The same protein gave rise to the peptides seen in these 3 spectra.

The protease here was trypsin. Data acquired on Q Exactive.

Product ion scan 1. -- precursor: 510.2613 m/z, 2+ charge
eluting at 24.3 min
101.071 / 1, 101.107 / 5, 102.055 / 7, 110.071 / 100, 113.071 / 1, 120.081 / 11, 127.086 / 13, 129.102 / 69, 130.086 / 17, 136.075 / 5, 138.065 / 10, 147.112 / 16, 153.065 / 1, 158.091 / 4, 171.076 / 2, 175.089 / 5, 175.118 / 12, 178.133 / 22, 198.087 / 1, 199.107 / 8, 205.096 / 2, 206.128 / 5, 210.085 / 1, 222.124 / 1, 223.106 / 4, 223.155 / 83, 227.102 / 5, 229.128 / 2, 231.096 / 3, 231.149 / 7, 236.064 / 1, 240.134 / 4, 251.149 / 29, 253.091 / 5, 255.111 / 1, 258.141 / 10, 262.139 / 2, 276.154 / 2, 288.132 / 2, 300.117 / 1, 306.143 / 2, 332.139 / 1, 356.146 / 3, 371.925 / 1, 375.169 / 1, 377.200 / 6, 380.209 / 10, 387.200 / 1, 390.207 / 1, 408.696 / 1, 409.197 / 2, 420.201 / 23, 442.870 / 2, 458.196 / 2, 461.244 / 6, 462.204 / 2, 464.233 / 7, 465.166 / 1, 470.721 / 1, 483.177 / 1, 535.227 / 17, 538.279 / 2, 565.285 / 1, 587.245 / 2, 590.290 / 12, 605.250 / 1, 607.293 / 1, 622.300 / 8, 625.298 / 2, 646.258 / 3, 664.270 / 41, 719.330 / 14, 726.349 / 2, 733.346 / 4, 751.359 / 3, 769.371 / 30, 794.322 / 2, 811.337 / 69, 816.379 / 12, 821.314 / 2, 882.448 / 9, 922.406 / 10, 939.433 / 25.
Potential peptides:
- HIFGTSTEK (0.99)
Ions assigned: 101.107 immonium K, 102.055 immonium E, 110.071 immonium H, 120.081 immonium F, 129.102 y1-H2O, 130.086 y1-NH3, 147.112 y1, 205.096 int(FG), 223.155 a2, 231.096 int(TE), 251.149 b2, 258.141 y2-H2O, 276.154 y2, 288.132 int(FGT-H2O), 306.143 int(FGT), 377.200 y3, 380.209 b3-H2O, 464.233 y4, 538.279 b5-H2O, 565.285 y5, 622.300 y6, 726.349 b7-H2O, 751.359 y7-H2O, 769.371 y7, 882.448 y8
Probably mixed in: AMPEEATNR, charge 2, m/z 509.73; its peaks: 175.118 y1, 390.207 y3, 461.244 y4, 590.290 y5, 719.330 y6, 816.379 y7

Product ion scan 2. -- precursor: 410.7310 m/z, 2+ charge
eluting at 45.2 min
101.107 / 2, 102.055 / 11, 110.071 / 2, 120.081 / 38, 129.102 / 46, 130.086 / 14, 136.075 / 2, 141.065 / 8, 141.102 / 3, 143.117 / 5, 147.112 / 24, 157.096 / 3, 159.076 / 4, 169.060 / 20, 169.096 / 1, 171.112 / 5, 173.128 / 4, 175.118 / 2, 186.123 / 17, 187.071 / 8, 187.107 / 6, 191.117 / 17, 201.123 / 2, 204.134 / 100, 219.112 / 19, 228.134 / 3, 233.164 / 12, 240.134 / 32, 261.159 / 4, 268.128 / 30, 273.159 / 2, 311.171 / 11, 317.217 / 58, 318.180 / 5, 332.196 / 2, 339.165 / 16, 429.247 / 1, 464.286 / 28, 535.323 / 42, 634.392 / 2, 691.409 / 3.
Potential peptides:
- EGVAFLGK (0.99)
Ions assigned: 101.107 immonium K, 102.055 a1, 120.081 immonium F, 129.102 y1-H2O, 130.086 y1-NH3, 143.117 int(VA-CO), 147.112 y1, 157.096 int(GV), 159.076 a2, 169.060 b2-H2O, 171.112 int(VA), 186.123 y2-H2O, 187.071 b2, 187.107 y2-NH3, 191.117 int(AF-CO), 204.134 y2, 219.112 int(AF), 228.134 int(GVA), 233.164 int(FL-CO), 261.159 int(FL), 268.128 b3-H2O, 317.217 y3, 318.180 int(VAF), 332.196 int(AFL), 339.165 b4-H2O, 464.286 y4, 535.323 y5, 634.392 y6, 691.409 y7

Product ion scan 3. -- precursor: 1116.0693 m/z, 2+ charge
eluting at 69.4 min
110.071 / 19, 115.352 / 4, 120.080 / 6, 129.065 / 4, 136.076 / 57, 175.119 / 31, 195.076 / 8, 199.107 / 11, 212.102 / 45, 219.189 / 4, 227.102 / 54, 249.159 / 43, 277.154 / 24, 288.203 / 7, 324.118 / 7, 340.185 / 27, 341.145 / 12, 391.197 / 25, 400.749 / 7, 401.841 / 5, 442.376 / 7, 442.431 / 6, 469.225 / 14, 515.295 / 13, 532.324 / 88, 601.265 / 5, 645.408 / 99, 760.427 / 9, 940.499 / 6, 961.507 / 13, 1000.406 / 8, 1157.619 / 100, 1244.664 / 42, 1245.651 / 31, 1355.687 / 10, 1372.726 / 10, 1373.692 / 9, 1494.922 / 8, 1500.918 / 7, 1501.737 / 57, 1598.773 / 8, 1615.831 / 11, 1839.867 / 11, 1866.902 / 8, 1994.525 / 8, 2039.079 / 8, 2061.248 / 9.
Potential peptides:
- YLNPEIEQSPVSNDIPFIR (0.99)
Ions assigned: 120.080 immonium F, 136.076 immonium Y, 175.119 y1, 199.107 int(PE-CO), 212.102 int(NP), 227.102 int(PE), 249.159 a2, 277.154 b2, 288.203 y2, 340.185 int(PEI), 341.145 int(NPE), 391.197 b3, 469.225 int(PEIE), 515.295 y4-NH3, 532.324 y4, 645.408 y5, 760.427 y6, 961.507 y8, 1157.619 y10, 1244.664 y11, 1355.687 y12-NH3, 1372.726 y12

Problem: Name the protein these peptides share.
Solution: Dipeptidase (HMPREF9195_01926, A0AA87NL07, Treponema medium).

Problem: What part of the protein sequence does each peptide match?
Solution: EGVAFLGK (142-149), HIFGTSTEK (237-245), YLNPEIEQSPVSNDIPFIR (260-278).

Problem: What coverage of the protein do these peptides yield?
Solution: The coverage comes to 36 of 479 residues, or 8%.